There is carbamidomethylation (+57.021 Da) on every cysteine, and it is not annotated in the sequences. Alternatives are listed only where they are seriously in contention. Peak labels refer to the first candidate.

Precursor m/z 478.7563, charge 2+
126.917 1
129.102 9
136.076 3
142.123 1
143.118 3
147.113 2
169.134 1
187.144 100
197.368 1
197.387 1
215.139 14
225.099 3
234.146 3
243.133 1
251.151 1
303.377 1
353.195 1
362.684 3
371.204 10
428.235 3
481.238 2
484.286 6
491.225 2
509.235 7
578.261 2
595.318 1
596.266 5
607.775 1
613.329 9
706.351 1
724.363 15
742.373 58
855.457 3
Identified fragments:
y1-H2O: 129.10
y1: 147.11
a2: 187.14
b2: 215.14
int(HS): 225.10
y2: 234.15
int(IE): 243.13
int(IH): 251.15
y3-H2O: 353.20
y6-H2O++: 362.68
y3: 371.20
y7++: 428.24
y4: 484.29
int(EEIH): 509.24
y5-H2O: 595.32
y5: 613.33
y6-H2O: 724.36
y6: 742.37
y7: 855.46
Leading candidate: TIEEIHSK
Est. probability: 99%
Close rivals: none
Elemental formula: C41H69N11O15 | Mass error: +0.6 ppm | Intensity explained: 90% | Backbone bonds with an ion: 7 of 7 | Observed mass: 955.498 Da | Stretches of unproven order: none

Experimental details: The digesting enzyme was trypsin. Fragmentation: HCD.